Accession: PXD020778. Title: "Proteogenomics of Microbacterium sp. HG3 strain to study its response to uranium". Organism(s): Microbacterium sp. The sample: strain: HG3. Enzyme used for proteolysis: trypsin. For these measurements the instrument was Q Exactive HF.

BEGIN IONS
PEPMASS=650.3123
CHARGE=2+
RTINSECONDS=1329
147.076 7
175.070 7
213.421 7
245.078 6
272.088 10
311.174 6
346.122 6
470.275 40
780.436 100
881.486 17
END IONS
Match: SSDETPNVPTPR
How sure: 90%
Modifications: none | Neutral mass: 1298.610 Da
Annotated peaks:
a2+ 147.08
b2+ 175.07
int(DE) 245.08
b3-H2O+ 272.09
int(PNV) 311.17
int(DET) 346.12
y4+ 470.28
y7+ 780.44
y8+ 881.49